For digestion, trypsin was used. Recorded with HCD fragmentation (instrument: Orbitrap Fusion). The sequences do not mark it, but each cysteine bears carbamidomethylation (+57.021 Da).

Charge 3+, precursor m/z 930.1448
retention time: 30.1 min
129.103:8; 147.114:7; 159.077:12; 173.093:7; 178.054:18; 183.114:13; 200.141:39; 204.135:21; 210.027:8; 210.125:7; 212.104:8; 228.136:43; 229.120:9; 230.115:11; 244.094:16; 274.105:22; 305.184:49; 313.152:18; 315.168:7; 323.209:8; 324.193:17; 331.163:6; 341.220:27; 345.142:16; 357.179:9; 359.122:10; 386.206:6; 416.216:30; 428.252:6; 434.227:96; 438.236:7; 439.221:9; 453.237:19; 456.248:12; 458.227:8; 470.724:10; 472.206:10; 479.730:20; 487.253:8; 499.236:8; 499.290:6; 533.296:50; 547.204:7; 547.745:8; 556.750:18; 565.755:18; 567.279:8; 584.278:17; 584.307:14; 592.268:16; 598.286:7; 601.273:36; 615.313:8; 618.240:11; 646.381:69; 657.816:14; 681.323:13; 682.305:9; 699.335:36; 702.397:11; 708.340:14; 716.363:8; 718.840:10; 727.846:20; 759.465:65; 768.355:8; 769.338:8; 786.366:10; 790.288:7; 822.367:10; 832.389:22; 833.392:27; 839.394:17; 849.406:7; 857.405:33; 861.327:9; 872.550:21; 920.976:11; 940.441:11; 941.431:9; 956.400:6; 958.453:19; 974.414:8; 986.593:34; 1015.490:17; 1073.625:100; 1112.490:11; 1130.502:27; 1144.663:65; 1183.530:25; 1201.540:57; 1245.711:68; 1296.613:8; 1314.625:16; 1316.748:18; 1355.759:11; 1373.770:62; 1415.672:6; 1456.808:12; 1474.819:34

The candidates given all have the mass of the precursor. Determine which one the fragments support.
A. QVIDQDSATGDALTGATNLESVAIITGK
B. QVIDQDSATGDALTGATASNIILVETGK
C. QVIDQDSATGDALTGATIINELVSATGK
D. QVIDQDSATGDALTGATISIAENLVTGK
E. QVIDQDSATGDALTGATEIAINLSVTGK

B fits best.

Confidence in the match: firm, 99%
Assignments:
* 147.114 = y1
* 204.135 = y2
* 305.184 = y3
* 434.227 = y4
* 533.296 = y5
* 646.381 = y6
* 759.465 = y7
* 872.550 = y8
* 986.593 = y9
* 1073.625 = y10
* 1144.663 = y11
* 1245.711 = y12
* 1316.748 = y13
* 1373.770 = y14
* 1474.819 = y15
* 228.136 = b2
* 341.220 = b3
* 456.248 = b4
* 584.307 = b5
* 699.335 = b6
* 786.366 = b7
* 857.405 = b8
* 958.453 = b9
* 1130.502 = b11
* 1201.540 = b12
* 1314.625 = b13
* 1415.672 = b14
* 129.103 = y1-H2O
* 416.216 = y4-H2O
* 1355.759 = y14-H2O
* 1456.808 = y15-H2O
* 210.125 = b2-H2O
* 323.209 = b3-H2O
* 324.193 = b3-NH3
* 438.236 = b4-H2O
* 439.221 = b4-NH3
* 567.279 = b5-NH3
* 681.323 = b6-H2O
* 682.305 = b6-NH3
* 768.355 = b7-H2O
* 769.338 = b7-NH3
* 839.394 = b8-H2O
* 940.441 = b9-H2O
* 941.431 = b9-NH3
* 1112.490 = b11-H2O
* 1183.530 = b12-H2O
* 1296.613 = b13-H2O
* 200.141 = a2
* 428.252 = a4
* 159.077 = internal-SA
* 173.093 = internal-AT
* 212.104 = internal-ATG-H2O
* 229.120 = internal-ID
* 230.115 = internal-ATG
* 244.094 = internal-DQ
* 274.105 = internal-DSA
* 315.168 = internal-SNI
* 331.163 = internal-TGAT
* 345.142 = internal-ATGD
* 357.179 = internal-IDQ
* 359.122 = internal-DQD
* 386.206 = internal-ASNI
* 472.206 = internal-IDQD